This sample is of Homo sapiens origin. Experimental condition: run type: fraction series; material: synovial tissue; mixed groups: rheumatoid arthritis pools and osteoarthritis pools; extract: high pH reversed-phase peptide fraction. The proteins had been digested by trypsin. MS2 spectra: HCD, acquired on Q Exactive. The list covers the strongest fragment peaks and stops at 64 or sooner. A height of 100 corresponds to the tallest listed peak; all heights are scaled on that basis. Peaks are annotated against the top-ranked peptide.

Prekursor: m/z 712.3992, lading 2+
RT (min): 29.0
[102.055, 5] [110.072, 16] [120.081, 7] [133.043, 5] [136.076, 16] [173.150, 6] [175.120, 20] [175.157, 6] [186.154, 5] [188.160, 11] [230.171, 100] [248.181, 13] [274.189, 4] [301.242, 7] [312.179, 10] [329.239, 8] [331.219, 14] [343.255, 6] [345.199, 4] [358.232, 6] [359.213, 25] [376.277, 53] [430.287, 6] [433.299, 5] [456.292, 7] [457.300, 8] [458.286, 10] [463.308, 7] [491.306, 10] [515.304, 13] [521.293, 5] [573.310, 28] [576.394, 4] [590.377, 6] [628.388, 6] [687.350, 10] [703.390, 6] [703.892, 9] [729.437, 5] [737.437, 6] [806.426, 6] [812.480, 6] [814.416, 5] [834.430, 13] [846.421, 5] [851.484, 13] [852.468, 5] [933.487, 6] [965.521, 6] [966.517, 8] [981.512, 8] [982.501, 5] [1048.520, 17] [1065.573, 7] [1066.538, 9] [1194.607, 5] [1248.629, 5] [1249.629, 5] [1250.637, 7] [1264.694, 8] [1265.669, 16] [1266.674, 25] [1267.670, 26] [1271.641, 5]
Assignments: 376.277 y1 | 491.306 y2 | 590.377 y3 | 737.437 y4 | 851.484 y5 | 966.517 y6 | 1065.573 y7 | 359.213 b1 | 458.286 b2 | 573.310 b3 | 687.350 b4 | 834.430 b5 | 933.487 b6 | 1048.520 b7 | 331.219 a1 | 430.287 a2 | 806.426 a5 | 703.390 parent-18(2+) | 703.892 parent-17(2+) | 102.055 immonium E | 120.081 immonium F | 230.171 cleaved tag
Call: (tmt)-EVDNFVDK(tmt)
Certainty: 99%
Calculated mass: 1422.7760 Da
Bond coverage: 7 of 7
From protein: Coatomer subunit delta (ARCN1, P48444)
Residues: 234-241
Organism: Homo sapiens
Order not fixed by the main ion series: none